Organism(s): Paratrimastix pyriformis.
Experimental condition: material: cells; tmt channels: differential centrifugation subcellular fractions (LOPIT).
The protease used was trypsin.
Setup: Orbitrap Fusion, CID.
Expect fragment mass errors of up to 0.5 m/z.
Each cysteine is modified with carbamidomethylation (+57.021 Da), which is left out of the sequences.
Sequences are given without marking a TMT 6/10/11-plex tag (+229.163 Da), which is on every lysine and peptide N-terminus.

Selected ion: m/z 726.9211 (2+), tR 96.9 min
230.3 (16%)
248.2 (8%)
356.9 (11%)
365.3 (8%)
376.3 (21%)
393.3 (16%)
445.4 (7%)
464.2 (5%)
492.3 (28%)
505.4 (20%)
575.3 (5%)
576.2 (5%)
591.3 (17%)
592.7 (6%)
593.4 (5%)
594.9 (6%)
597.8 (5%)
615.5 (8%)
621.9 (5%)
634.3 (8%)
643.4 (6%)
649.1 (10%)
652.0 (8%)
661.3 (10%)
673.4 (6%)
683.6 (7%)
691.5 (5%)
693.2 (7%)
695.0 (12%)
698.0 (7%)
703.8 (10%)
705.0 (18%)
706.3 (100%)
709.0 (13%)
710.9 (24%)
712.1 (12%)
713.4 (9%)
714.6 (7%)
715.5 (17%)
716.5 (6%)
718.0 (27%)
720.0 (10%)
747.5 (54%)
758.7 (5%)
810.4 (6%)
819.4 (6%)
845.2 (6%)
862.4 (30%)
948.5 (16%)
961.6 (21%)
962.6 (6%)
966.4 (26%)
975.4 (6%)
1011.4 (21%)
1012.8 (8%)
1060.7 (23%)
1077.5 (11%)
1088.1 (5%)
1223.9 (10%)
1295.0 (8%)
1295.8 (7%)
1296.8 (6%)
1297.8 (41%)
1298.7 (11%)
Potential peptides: {"YVVDIEEK": "99%"}
Chemical formula: C61[13C]8H111N11[15N]2O20
Theoretical neutral mass: 1451.8277 Da
Intensity explained: 48%
Bond coverage: 7 of 7
Neutral mass: 1451.828 Da
Residues whose order the peaks leave open: none
Peak assignments:
376.3 → y1
505.4 → y2
634.3 → y3
747.5 → y4
862.4 → y5
961.6 → y6
1060.7 → y7
393.3 → b1
492.3 → b2
591.3 → b3
706.3 → b4
819.4 → b5
948.5 → b6
1077.5 → b7
365.3 → a1
464.2 → a2
718.0 → precursor-H2O++
962.6 → y6 iso1